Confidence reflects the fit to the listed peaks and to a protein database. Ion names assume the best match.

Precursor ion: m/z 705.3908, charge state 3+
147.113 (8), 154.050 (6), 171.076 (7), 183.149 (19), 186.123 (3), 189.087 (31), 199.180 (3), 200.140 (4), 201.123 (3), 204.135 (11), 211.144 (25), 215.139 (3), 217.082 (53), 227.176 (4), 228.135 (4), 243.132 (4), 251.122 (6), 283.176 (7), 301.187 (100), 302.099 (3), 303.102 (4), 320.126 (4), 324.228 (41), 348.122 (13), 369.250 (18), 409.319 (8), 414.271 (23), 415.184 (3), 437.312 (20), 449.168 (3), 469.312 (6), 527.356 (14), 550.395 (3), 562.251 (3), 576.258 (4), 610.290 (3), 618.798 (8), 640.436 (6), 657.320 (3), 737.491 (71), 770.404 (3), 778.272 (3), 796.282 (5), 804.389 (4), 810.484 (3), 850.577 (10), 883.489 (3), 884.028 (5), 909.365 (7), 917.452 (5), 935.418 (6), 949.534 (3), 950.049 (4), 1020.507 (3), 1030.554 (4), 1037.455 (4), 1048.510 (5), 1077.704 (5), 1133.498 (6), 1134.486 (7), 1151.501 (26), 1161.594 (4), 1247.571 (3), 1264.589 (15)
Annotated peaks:
| m/z | ion |
|---|---|
| 147.11 | y1 |
| 204.14 | y2 |
| 301.19 | y3 |
| 414.27 | y4 |
| 527.36 | y5 |
| 640.44 | y6 |
| 737.49 | y7 |
| 369.25 | y7^2 |
| 850.58 | y8 |
| 1077.70 | y10 |
| 810.48 | y15^2 |
| 884.03 | y16^2 |
| 217.08 | b2 |
| 348.12 | b3 |
| 796.28 | b7 |
| 909.37 | b8 |
| 1037.46 | b9 |
| 1151.50 | b10 |
| 576.26 | b10^2 |
| 1264.59 | b11 |
| 186.12 | y2-H2O |
| 283.18 | y3-H2O |
| 778.27 | b7-H2O |
| 1133.50 | b10-H2O |
| 1134.49 | b10-NH3 |
| 1247.57 | b11-NH3 |
| 189.09 | a2 |
| 320.13 | a3 |
| 183.15 | internal LP-CO |
| 199.18 | internal IL-CO |
| 200.14 | internal NI-CO |
| 211.14 | internal LP |
| 215.14 | internal EI-CO |
| 227.18 | internal IL |
| 228.14 | internal NI |
| 243.13 | internal EI |
| 302.10 | internal GDE |
| 324.23 | internal ILP |
| 415.18 | internal GDEI |
| 437.31 | internal ILPI |
| 449.17 | internal FGDE |
| 469.31 | internal IKNI |
Suggested sequence: SEMFGDEIKNILPIILPGK (prob. 0.99)
Modifications: none
Chemical formula: C97H160N22O28S
Cleavages seen: 15 of 18
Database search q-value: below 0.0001
Precursor neutral mass: 2113.151 Da

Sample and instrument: Sample: Maribacter sp. MAR_2009_72. Sample conditions: strain: MAR_2009_72 (DSM 29384); material: cells; medium: HaHa_100V with 0.3 g/L casamino acids; treatment: galactose; dose: 2 g/L; time: harvest at OD600 0.25. The enzyme used for digestion was trypsin. The mass spectrometer used was Q Exactive HF, with HCD as the fragmentation method.